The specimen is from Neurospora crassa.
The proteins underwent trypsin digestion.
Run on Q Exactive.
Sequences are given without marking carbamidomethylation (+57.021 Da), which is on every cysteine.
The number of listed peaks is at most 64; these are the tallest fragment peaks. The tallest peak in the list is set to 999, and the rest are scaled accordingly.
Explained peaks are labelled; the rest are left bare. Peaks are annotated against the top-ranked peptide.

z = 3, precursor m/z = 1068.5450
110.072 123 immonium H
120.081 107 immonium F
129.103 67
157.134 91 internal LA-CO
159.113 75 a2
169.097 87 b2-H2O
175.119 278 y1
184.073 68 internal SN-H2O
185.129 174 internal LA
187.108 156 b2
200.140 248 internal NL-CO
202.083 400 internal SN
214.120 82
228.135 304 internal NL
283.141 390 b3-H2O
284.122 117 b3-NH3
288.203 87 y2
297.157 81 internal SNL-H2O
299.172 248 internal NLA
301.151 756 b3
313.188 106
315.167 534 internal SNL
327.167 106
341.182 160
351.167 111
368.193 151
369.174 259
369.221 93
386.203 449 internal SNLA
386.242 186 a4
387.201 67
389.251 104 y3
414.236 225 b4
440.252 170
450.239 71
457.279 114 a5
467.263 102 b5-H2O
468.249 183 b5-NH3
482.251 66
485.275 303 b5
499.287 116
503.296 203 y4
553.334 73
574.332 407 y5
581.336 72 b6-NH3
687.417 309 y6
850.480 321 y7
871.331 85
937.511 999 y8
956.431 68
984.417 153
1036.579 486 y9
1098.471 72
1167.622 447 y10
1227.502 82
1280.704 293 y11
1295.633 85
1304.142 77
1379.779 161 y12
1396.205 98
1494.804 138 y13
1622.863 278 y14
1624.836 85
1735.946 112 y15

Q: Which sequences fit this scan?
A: {"VSNLAIENDFNNHIQDVLMVSYLANTIR": "99%"}

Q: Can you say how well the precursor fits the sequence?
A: We calculate m/z 1068.5433, so the error is +1.6 ppm.